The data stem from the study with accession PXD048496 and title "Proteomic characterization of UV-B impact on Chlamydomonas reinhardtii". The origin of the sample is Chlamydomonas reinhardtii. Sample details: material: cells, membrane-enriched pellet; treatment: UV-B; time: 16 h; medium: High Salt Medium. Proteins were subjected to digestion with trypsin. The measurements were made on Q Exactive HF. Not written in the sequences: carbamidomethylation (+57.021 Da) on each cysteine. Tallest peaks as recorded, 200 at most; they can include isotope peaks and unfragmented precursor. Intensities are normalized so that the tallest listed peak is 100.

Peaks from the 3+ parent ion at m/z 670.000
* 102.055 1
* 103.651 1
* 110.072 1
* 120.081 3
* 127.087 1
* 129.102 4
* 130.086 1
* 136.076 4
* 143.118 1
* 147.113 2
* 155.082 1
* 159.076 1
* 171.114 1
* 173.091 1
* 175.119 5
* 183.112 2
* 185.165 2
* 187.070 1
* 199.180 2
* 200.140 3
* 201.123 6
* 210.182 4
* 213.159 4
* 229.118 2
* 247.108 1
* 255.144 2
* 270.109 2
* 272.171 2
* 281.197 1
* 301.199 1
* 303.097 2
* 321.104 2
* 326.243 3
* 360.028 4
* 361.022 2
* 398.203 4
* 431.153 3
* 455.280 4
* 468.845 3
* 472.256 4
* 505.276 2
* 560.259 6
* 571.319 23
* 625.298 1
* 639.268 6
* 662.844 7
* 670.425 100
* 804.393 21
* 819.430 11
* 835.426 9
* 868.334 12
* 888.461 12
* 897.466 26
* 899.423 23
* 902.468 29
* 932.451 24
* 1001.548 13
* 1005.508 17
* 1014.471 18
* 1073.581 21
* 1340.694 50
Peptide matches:
  RANLYADAGADATFVEAPR (0.99)
Calculated monoisotopic mass: 2006.9810 Da
Explained intensity: 23%
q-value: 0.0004
From protein: Uncharacterized protein (CHLRE_03g200250v5, A8IXQ5)
Position in protein: 209-227
Organism: Chlamydomonas reinhardtii
Peak assignments:
932.45: b9
571.32: y5
804.39: b7
1005.51: y9
819.43: y7
175.12: y1
472.26: y4
455.28: b4
136.08: Imm-Y
120.08: Imm-F
255.14: y2-NH3
272.17: y2
102.06: Imm-E